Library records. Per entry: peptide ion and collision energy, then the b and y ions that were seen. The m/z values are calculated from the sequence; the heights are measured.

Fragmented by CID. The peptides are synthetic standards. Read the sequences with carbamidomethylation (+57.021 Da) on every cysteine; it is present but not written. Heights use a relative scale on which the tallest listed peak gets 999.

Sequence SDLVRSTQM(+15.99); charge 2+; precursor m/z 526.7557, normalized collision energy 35
> 166.053: 206 "y1"
> 203.066: 59 "b2"
> 294.112: 123 "y2"
> 316.150: 459 "b3"
> 369.184: 88 "y6²⁺"
> 395.159: 73 "y3"
> 415.219: 294 "b4"
> 425.726: 622 "y7²⁺"
> 444.233: 26 "b8²⁺"
> 482.192: 227 "y4"
> 483.240: 63 "y8²⁺"
> 571.320: 389 "b5"
> 638.293: 999 "y5"
> 658.352: 90 "b6"
> 737.361: 499 "y6"
> 759.400: 303 "b7"
> 850.445: 129 "y7"
> 887.458: 733 "b8"
> 965.472: 3 "y8"

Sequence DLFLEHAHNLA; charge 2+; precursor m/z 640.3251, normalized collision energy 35
> 203.139: 6 "y2"
> 229.118: 51 "b2"
> 263.143: 1 "y5²⁺"
> 317.182: 23 "y3"
> 376.187: 114 "b3"
> 378.190: 1 "b6²⁺"
> 413.708: 1 "b7²⁺"
> 452.735: 23 "y8²⁺"
> 454.241: 56 "y4"
> 482.238: 155 "b8²⁺"
> 489.271: 40 "b4"
> 525.278: 105 "y5"
> 526.270: 283 "y9²⁺"
> 539.259: 946 "b9²⁺"
> 582.812: 182 "y10²⁺"
> 595.801: 999 "b10²⁺"
> 618.313: 59 "b5"
> 662.337: 127 "y6"
> 755.372: 76 "b6"
> 791.379: 147 "y7"
> 826.409: 73 "b7"
> 904.464: 177 "y8"
> 963.468: 186 "b8"
> 1051.532: 62 "y9"
> 1077.511: 45 "b9"
> 1190.595: 1 "b10"

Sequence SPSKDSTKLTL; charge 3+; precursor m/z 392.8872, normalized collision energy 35
> 132.102: 147 "y1"
> 185.092: 178 "b2"
> 200.613: 1 "b4²⁺"
> 233.150: 71 "y2"
> 237.668: 5 "y4²⁺"
> 258.127: 85 "b5²⁺"
> 272.124: 7 "b3"
> 288.192: 24 "y5²⁺"
> 301.643: 51 "b6²⁺"
> 331.708: 31 "y6²⁺"
> 346.234: 23 "y3"
> 352.167: 117 "b7²⁺"
> 389.221: 3 "y7²⁺"
> 400.219: 16 "b4"
> 416.214: 34 "b8²⁺"
> 453.269: 30 "y8²⁺"
> 472.756: 100 "b9²⁺"
> 474.329: 150 "y4"
> 496.785: 999 "y9²⁺"
> 515.246: 203 "b5"
> 523.280: 721 "b10²⁺"
> 545.311: 557 "y10²⁺"
> 575.376: 80 "y5"
> 602.278: 11 "b6"
> 662.408: 45 "y6"
> 703.326: 16 "b7"
> 777.435: 21 "y7"
> 831.421: 7 "b8"
> 944.505: 1 "b9"

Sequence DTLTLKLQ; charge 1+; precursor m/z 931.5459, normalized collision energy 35
> 260.160: 1 "y2"
> 330.166: 16 "b3"
> 388.255: 100 "y3"
> 431.214: 51 "b4"
> 501.340: 47 "y4"
> 544.298: 127 "b5"
> 602.387: 46 "y5"
> 672.393: 88 "b6"
> 715.471: 24 "y6"
> 785.477: 999 "b7"
> 816.519: 150 "y7"

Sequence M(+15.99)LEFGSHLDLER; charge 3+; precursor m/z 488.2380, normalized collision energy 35
> 175.119: 27 "y1"
> 209.126: 5 "y3²⁺"
> 261.127: 197 "b2"
> 304.162: 12 "y2"
> 323.182: 15 "y5²⁺"
> 390.169: 166 "b3"
> 391.711: 42 "y6²⁺"
> 409.679: 64 "b7²⁺"
> 417.246: 96 "y3"
> 435.227: 92 "y7²⁺"
> 463.738: 250 "y8²⁺"
> 466.221: 36 "b8²⁺"
> 523.734: 17 "b9²⁺"
> 532.273: 97 "y4"
> 537.238: 722 "b4"
> 537.272: 722 "y9²⁺"
> 580.276: 4 "b10²⁺"
> 601.794: 999 "y10²⁺"
> 645.357: 114 "y5"
> 658.336: 292 "y11²⁺"
> 681.291: 6 "b6"
> 782.416: 12 "y6"
> 818.350: 11 "b7"
> 869.448: 3 "y7"
> 926.469: 8 "y8"
> 1046.461: 2 "b9"
> 1073.537: 1 "y9"
> 1159.545: 1 "b10"

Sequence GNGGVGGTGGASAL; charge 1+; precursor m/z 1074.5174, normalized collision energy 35
> 418.230: 20 "y5"
> 475.251: 68 "y6"
> 499.226: 25 "b7"
> 576.299: 155 "y7"
> 600.274: 78 "b8"
> 633.320: 227 "y8"
> 657.295: 26 "b9"
> 690.342: 779 "y9"
> 714.317: 97 "b10"
> 785.354: 209 "b11"
> 789.410: 161 "y10"
> 846.432: 999 "y11"
> 872.386: 331 "b12"
> 903.453: 682 "y12"
> 943.423: 820 "b13"
> 1017.496: 231 "y13"

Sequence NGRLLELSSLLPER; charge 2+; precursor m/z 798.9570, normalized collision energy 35
> 304.162: 26 "y2"
> 328.173: 139 "b3"
> 401.214: 433 "y3"
> 401.227: 433 "y7²⁺"
> 441.257: 57 "b4"
> 442.253: 18 "b8²⁺"
> 514.298: 178 "y4"
> 522.290: 36 "y9²⁺"
> 542.311: 16 "b10²⁺"
> 554.341: 126 "b5"
> 578.832: 19 "y10²⁺"
> 598.854: 26 "b11²⁺"
> 627.382: 123 "y5"
> 635.374: 50 "y11²⁺"
> 647.380: 27 "b12²⁺"
> 683.383: 640 "b6"
> 711.901: 41 "b13²⁺"
> 713.425: 207 "y12²⁺"
> 714.414: 282 "y6"
> 741.936: 162 "y13²⁺"
> 801.446: 12 "y7"
> 883.500: 73 "b8"
> 914.531: 999 "y8"
> 970.532: 121 "b9"
> 1043.573: 415 "y9"
> 1083.616: 304 "b10"
> 1156.657: 332 "y10"
> 1196.700: 837 "b11"
> 1269.741: 394 "y11"
> 1293.753: 24 "b12"
> 1422.795: 521 "b13"
> 1425.842: 20 "y12"

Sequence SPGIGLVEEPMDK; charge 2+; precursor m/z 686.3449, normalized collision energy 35
> 242.114: 86 "b3"
> 262.140: 30 "y2"
> 355.198: 102 "b4"
> 374.663: 1 "y6²⁺"
> 393.180: 10 "y3"
> 412.219: 43 "b5"
> 424.197: 5 "y7²⁺"
> 480.739: 11 "y8²⁺"
> 490.233: 349 "y4"
> 509.250: 6 "y9²⁺"
> 525.303: 114 "b6"
> 565.792: 12 "y10²⁺"
> 594.302: 63 "y11²⁺"
> 619.276: 151 "y5"
> 624.372: 147 "b7"
> 642.829: 164 "y12²⁺"
> 748.318: 322 "y6"
> 753.414: 89 "b8"
> 847.387: 428 "y7"
> 882.457: 211 "b9"
> 960.471: 151 "y8"
> 979.509: 5 "b10"
> 1017.492: 999 "y9"
> 1110.550: 57 "b11"
> 1130.576: 58 "y10"
> 1187.598: 102 "y11"
> 1225.577: 59 "b12"
> 1284.650: 5 "y12"

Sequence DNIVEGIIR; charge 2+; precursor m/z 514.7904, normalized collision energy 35
> 175.119: 31 "y1"
> 230.077: 352 "b2"
> 288.203: 130 "y2"
> 294.179: 2 "y5²⁺"
> 343.161: 370 "b3"
> 400.255: 41 "y7²⁺"
> 401.287: 36 "y3"
> 442.230: 275 "b4"
> 457.277: 44 "y8²⁺"
> 458.309: 335 "y4"
> 571.272: 152 "b5"
> 587.351: 665 "y5"
> 628.294: 39 "b6"
> 686.420: 999 "y6"
> 741.378: 83 "b7"
> 799.504: 205 "y7"
> 854.462: 41 "b8"
> 913.547: 1 "y8"